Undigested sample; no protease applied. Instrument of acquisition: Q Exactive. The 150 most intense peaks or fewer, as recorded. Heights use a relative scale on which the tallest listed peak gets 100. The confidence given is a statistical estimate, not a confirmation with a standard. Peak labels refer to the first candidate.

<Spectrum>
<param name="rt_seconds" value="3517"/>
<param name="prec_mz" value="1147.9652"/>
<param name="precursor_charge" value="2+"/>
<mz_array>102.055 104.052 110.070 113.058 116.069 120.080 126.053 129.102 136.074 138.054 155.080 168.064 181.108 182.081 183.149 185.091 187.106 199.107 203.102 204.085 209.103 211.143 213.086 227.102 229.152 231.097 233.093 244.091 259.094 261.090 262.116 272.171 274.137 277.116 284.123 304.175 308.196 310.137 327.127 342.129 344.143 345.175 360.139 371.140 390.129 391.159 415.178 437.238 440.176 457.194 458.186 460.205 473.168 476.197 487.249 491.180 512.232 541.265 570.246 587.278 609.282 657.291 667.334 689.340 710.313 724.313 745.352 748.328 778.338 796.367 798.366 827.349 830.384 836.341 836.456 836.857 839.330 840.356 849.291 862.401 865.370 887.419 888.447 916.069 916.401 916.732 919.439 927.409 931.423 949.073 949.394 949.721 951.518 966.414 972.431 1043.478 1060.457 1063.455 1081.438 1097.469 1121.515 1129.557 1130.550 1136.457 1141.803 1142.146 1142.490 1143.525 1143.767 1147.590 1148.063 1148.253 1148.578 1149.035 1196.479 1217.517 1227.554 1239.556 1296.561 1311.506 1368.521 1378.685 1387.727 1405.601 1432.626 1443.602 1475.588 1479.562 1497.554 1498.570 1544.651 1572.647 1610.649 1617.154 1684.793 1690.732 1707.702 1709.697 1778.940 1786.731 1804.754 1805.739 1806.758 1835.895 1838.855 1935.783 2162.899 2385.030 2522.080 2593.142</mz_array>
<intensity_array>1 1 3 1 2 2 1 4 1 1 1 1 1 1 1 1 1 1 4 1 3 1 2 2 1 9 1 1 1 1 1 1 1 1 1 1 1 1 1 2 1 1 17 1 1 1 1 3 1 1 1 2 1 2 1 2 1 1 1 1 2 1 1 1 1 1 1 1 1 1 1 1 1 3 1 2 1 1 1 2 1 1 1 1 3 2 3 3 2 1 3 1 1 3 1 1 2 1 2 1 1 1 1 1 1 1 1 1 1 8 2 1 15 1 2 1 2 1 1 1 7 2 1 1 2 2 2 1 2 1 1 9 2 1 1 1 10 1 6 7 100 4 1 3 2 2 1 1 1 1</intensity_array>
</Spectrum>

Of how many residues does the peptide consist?
A total of 20 residues.

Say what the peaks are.
778.34 y6; 865.37 y7; 966.41 y8; 1081.44 y9; 1196.48 y10; 1311.51 y11; 1368.52 y12; 1497.55 y13; 1610.65 y14; 1707.70 y15; 1935.78 y17; 231.10 b2; 360.14 b3; 491.18 b4; 798.37 b7; 927.41 b8; 1804.75 b16; 344.14 y3-H2O; 949.39 y8-NH3; 1479.56 y13-H2O; 213.09 b2-H2O; 342.13 b3-H2O; 473.17 b4-H2O; 1786.73 b16-H2O; 203.10 a2; 183.15 PL-CO internal; 211.14 PL internal; 233.09 EM-CO internal; 259.09 EE internal; 261.09 EM internal; 308.20 PPL internal; 390.13 EEM internal; 415.18 LEGD internal; 437.24 PPLE internal; 512.23 PLEGD internal; 609.28 PPLEGD internal; 102.06 E immonium; 104.05 M immonium

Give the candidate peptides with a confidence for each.
TEEMPPLEGDDDTSRMEEVD
Match confidence: very high, 99%

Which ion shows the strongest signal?
m/z 1804.754, ion b16, the first 16 residues (TEEMPPLEGDDDTSRM), charge 1+.